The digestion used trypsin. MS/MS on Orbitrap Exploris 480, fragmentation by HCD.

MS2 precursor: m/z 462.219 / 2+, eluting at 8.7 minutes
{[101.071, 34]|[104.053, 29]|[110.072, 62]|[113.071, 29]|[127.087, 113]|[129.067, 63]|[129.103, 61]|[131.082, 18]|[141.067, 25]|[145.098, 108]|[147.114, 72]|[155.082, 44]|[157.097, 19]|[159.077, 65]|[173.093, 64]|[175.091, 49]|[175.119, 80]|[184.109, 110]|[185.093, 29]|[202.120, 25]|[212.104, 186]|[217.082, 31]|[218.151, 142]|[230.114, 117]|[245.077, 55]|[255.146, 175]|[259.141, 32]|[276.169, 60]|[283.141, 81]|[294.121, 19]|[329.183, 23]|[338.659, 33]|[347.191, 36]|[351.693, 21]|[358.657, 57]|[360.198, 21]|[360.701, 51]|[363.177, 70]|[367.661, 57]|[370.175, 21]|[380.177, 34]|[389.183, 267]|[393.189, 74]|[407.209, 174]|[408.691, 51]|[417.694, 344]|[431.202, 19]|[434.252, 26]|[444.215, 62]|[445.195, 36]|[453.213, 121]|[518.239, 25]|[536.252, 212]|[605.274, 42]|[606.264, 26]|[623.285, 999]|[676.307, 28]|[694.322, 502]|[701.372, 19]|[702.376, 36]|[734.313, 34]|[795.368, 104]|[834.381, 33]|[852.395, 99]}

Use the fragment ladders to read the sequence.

The neutral mass is 922.423 Da for the 2+ precursor at m/z 462.219.

Series: y; read from: C-terminus; start: water plus a proton (19.018):
y1 175.119: +156.101 = R
y2 276.169: +101.050 = T
y3 407.209: +131.040 = M
y4 536.252: +129.043 = E
y5 623.285: +87.033 = S
y6 694.322: +71.037 = A
y7 795.368: +101.046 = T
y8 852.395: +57.027 = G
Remainder from the last y ion to MH+: 71.04 = A

Series: b; read from: N-terminus; start: a proton (1.007):
b(n) 129.067: +128.060 = a gap that may be Q, or A + G (this step gives no order)
b(n) 230.114: +101.047 = T

The peptide AGTASEMTR is the match, with a theoretical mass of 922.418 Da.

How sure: high
Explained peaks: 101.071 = a2, 104.053 = imm M, 129.067 = b2, 131.082 = internal-GT-CO, 141.067 = internal-GT-H2O, 145.098 = internal-TA-CO, 155.082 = internal-TA-H2O, 159.077 = internal-GT, 173.093 = internal-TA, 175.119 = y1, 202.120 = a3, 212.104 = b3-H2O, 217.082 = internal-SE, 230.114 = b3, 259.141 = y2-NH3, 276.169 = y2, 283.141 = b4-H2O, 338.659 = y6-H2O++, 370.175 = b5-H2O, 389.183 = y7-H2O++, 407.209 = y3, 417.694 = y8-H2O++, 453.213 = parent-H2O++, 518.239 = y4-H2O, 536.252 = y4, 605.274 = y5-H2O, 623.285 = y5, 676.307 = y6-H2O, 694.322 = y6, 795.368 = y7, 834.381 = y8-H2O, 852.395 = y8